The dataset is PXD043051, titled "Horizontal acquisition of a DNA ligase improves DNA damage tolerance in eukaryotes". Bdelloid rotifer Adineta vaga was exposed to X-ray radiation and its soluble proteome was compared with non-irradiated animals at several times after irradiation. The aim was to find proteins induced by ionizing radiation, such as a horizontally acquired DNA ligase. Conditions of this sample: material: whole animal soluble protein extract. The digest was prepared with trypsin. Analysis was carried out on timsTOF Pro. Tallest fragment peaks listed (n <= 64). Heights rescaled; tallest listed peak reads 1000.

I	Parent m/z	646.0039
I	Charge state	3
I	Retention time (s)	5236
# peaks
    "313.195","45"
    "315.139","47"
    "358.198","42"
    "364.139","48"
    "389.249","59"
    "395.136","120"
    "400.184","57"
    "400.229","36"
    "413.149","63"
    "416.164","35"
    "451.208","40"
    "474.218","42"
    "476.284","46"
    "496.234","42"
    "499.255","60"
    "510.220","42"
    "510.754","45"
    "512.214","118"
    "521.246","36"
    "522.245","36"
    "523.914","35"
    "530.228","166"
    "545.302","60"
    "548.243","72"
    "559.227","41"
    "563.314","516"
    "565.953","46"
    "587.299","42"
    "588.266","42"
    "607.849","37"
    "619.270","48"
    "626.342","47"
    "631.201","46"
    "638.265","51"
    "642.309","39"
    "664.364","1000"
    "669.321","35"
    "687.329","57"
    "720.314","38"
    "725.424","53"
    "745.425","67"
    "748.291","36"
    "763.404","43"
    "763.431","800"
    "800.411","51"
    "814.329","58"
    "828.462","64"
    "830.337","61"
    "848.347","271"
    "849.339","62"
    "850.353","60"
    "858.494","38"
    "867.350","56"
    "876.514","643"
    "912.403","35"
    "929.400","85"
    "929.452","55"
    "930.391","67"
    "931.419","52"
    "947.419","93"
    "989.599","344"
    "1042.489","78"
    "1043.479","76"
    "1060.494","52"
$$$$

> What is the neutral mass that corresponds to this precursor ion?
By the relation M = (m/z − 1.00728) × 3, M is 1934.990 Da.

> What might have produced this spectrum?
EMSTVANDVIIVTSSLTR
Probability correct: 99%

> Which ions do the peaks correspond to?
y3 at 389.25 | int(VAND) at 400.18 | y4 at 476.28 | b5-H2O at 530.23 | y5-H2O at 545.30 | b5 at 548.24 | y5 at 563.31 | b6 at 619.27 | y6 at 664.36 | y7-H2O at 745.43 | y7 at 763.43 | b8-H2O at 830.34 | b8 at 848.35 | y8-H2O at 858.49 | y8 at 876.51 | b9-H2O at 929.40 | b9-NH3 at 930.39 | b9 at 947.42 | y9 at 989.60 | b10-H2O at 1042.49 | b10-NH3 at 1043.48 | b10 at 1060.49

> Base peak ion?
m/z 664.364 represents y6, namely the last 6 residues (TSSLTR), charge 1+.

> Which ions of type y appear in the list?
y3, y4, y5, y6, y7, y8 and y9.